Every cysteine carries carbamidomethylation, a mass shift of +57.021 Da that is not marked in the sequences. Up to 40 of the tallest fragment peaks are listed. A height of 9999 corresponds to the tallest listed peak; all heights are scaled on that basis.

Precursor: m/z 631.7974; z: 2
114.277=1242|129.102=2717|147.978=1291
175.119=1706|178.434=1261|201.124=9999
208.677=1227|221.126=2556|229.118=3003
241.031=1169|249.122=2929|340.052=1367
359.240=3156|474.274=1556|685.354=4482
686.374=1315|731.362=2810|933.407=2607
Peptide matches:
1) DLTSDQEDAIR [99%]
Modified residues: none; Mass error: +1.3 ppm; Backbone bonds with an ion: 5 of 10; Source protein: Small ribosomal subunit protein uS13 (rpsM, P66392); Protein positions: 47-57; Organism: Streptococcus pneumoniae
Annotation:
  201.124 a2
  359.240 y3
  229.118 b2
  731.362 y6
  175.119 y1
  474.274 y4

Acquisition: The sample derives from Streptococcus pneumoniae TIGR4. The sample: strain: TIGR4; material: purified 70S ribosome; extract: in-gel trypsin digest, three gel slices. Digestion: trypsin. Instrument: Q Exactive HF.